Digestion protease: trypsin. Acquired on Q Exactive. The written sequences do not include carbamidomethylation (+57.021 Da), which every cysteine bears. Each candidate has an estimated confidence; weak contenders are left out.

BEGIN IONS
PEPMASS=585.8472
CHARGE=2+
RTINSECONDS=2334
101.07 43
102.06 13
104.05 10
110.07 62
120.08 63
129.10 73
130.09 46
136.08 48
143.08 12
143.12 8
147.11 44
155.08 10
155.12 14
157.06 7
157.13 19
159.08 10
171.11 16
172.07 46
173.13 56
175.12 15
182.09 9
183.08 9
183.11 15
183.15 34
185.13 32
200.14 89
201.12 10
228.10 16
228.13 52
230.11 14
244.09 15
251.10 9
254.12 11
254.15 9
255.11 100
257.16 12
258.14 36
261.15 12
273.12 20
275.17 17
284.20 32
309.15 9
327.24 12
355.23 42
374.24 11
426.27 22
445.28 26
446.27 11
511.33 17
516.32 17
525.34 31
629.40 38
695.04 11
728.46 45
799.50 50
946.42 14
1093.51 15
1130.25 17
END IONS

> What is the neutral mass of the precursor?
Using (m/z − 1.00728) × 2, the mass is 1169.680 Da.

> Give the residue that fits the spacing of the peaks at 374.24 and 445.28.
Difference 71.04, in line with alanine (A) (residue mass 71.04).

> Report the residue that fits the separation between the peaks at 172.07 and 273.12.
They sit 101.05 apart, and that matches threonine (T) (residue mass 101.05).

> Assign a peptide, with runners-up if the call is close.
NGTVAVLAAVQK (confidence 0.99)

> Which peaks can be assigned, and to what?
{"255.11": "b3-H2O", "129.10": "y1-H2O", "799.50": "y8", "172.07": "b2", "130.09": "y1-NH3", "728.46": "y7", "147.11": "y1", "101.07": "imm. Q", "355.23": "int. AVLA", "629.40": "y6", "258.14": "y2-NH3", "284.20": "int. AVL", "445.28": "y4", "273.12": "b3", "516.32": "y5", "275.17": "y2", "257.16": "y2-H2O", "374.24": "y3"}

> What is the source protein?
Ankyrin repeat-containing protein (TPE_0240, S6A2J8, Treponema pedis), residues 812 to 823.